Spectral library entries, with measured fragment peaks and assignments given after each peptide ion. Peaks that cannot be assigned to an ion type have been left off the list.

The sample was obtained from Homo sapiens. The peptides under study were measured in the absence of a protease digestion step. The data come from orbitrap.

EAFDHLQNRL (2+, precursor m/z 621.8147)
1113.5820 → 11 (y(9))
1111.5269 → 33 (b(9))
1093.5199 → 9 (b(9)-H2O)
1042.5464 → 36 (y(8))
895.4770 → 52 (y(7))
877.4634 → 7 (y(7)-H2O)
780.4493 → 100 (y(6))
763.4230 → 6 (y(6)-NH3)
695.3151 → 4 (b(6)-H2O)
643.3898 → 76 (y(5))
600.2424 → 7 (b(5))
582.2321 → 14 (b(5)-H2O)
572.2444 → 10 (a(5))
530.3058 → 71 (y(4))
513.2817 → 7 (y(4)-NH3)
512.2957 → 5 (y(4)-H2O)
402.2467 → 12 (y(3))
400.1632 → 10 (internal-FDH)
263.1035 → 6 (internal-FD)
253.0939 → 11 (internal-DH)
251.1507 → 7 (internal-HL)
225.0989 → 9 (internal-DH-CO)
223.1558 → 4 (internal-HL-CO)
201.0875 → 19 (b(2))
183.0768 → 10 (b(2)-H2O)
173.0925 → 29 (a(2))
120.0811 → 71 (F immonium)
Confidence: 99%

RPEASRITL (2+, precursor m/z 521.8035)
1042.6021 → 100 (p)
894.4848 → 3 (b(8)-NH3)
886.5014 → 26 (y(8))
793.4328 → 6 (b(7)-NH3)
789.4493 → 5 (y(7))
680.3488 → 14 (b(6)-NH3)
660.4054 → 7 (y(6))
541.2737 → 3 (b(5))
512.8018 → 4 (p-H2O++)
456.2594 → 3 (b(8)++)
254.1620 → 3 (b(2))
233.1504 → 4 (y(2))
215.1401 → 2 (y(2)-H2O)
132.1023 → 6 (y(1))
Confidence: 99%

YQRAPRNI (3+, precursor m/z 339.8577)
886.4656 → 19 (b(7))
854.4973 → 60 (y(7))
837.4713 → 33 (y(7)-NH3)
772.4233 → 7 (b(6))
726.4399 → 10 (y(6))
570.3362 → 12 (y(5))
519.2681 → 2 (b(4))
499.2996 → 14 (y(4))
448.2320 → 7 (b(3))
435.2237 → 2 (b(7)-NH3++)
402.2477 → 2 (y(3))
285.1684 → 4 (internal-QR)
254.1620 → 3 (internal-PR)
136.0761 → 100 (Y immonium)
132.1024 → 3 (y(1))
Confidence: 99%

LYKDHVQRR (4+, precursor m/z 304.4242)
938.5292 → 63 (y(7))
921.5068 → 27 (y(7)-NH3)
810.4345 → 60 (y(6))
793.4046 → 22 (y(6)-NH3)
695.4074 → 100 (y(5))
678.3801 → 19 (y(5)-NH3)
558.3476 → 11 (y(4))
541.3226 → 16 (y(4)-NH3)
460.7631 → 5 (y(7)-H2O++)
459.2818 → 10 (y(3))
442.2529 → 8 (y(3)-NH3)
396.7154 → 4 (y(6)-H2O++)
378.7085 → 8 (b(6)++)
314.1937 → 4 (y(2)-NH3)
253.0939 → 10 (internal-DH)
237.1353 → 5 (internal-HV)
230.1445 → 10 (y(3)++)
225.0989 → 4 (internal-DH-CO)
209.1404 → 5 (internal-HV-CO)
175.1195 → 41 (y(1))
157.1086 → 4 (y(1)-H2O)
136.0761 → 89 (Y immonium)
Confidence: 99%